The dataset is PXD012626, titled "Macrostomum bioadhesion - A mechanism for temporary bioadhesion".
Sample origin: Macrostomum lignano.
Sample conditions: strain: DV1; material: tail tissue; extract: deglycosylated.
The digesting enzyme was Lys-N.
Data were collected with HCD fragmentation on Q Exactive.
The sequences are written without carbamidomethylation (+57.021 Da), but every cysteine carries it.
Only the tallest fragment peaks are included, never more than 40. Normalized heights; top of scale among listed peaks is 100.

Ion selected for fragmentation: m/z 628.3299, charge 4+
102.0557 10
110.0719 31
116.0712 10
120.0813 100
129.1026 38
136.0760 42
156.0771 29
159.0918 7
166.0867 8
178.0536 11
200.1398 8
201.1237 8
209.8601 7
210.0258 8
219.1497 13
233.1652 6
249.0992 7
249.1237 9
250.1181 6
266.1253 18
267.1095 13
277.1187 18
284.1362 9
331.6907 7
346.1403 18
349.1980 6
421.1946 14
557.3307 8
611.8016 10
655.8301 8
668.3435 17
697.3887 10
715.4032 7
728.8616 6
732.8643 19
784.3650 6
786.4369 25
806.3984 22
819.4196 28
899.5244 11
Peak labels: 156.08 (y1 +H), 284.14 (y2 +Q), 421.19 (y3 +H), 331.69 (y5²⁺ +LK), 611.80 (y10²⁺), 668.34 (y11²⁺ +I), 732.86 (y12²⁺ +E), 806.40 (y13²⁺ +F), 557.33 (b5), 715.40 (b7 +AS), 786.44 (b8 +A), 899.52 (b9 +L), 266.13 (y2-H2O), 267.11 (y2-NH3), 349.20 (b7-H2O²⁺), 201.12 (internal-SL), 249.12 (internal-FE-CO), 277.12 (internal-FE), 102.06 (imm(E)), 110.07 (imm(H)), 120.08 (imm(F))
Candidate: KLDSLASALFEISDRSDLKHQH, 99%
Molecular formula: C109H176N32O36
Calculated mass: 2509.2925 Da
Bond coverage: 11 of 21
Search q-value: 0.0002
Precursor neutral mass: 2509.290 Da
Order not fixed by the main ion series: K1-L5, A6-S7, S13-D17, L18-K19